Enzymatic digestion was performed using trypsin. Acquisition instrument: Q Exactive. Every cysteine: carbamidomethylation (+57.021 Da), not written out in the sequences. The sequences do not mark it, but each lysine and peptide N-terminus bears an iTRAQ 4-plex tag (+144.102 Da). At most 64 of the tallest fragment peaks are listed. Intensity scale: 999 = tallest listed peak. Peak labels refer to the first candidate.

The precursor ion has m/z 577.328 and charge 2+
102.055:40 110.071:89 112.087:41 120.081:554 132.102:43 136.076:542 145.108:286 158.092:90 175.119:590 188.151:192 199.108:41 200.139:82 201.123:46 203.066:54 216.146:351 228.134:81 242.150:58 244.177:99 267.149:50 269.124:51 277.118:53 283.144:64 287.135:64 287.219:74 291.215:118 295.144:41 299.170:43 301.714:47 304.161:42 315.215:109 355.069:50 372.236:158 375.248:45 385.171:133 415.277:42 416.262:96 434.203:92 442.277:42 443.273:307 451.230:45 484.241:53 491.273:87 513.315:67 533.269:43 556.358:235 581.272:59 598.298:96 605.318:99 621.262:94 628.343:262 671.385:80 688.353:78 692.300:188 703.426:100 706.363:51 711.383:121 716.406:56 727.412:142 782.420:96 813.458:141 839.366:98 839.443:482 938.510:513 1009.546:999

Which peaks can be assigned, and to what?
m/z 175.119: y1 +R
m/z 304.161: y2 +E
m/z 451.230: y3 +F
m/z 598.298: y4 +F
m/z 711.383: y5 +L
m/z 782.420: y6 +A
m/z 839.443: y7 +G
m/z 938.510: y8 +V
m/z 216.146: b1 +A
m/z 315.215: b2 +V
m/z 372.236: b3 +G
m/z 443.273: b4 +A
m/z 556.358: b5 +L
m/z 703.426: b6 +F
m/z 158.092: y1-NH3
m/z 287.135: y2-NH3
m/z 434.203: y3-NH3
m/z 581.272: y4-NH3
m/z 188.151: a1
m/z 287.219: a2
m/z 415.277: a4
m/z 228.134: internal-VGA
m/z 242.150: internal-GAL
m/z 267.149: internal-FF-CO
m/z 277.118: internal-FE
m/z 295.144: internal-FF
m/z 102.055: E immonium
m/z 112.087: R-NH3 immonium
m/z 120.081: F immonium
m/z 145.108: tag ion

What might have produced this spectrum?
#1 AVGALFFER 0.99

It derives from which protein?
Cytochrome b-c1 complex subunit 9 (Uqcr10, Q8R1I1), residues 26 to 34.

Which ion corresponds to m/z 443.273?
What appears at m/z 443.273 is b4, namely the first 4 residues (AVGA), charge 1+.

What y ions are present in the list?
y1, y2, y3, y4, y5, y6, y7 and y8.

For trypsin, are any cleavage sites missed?
No.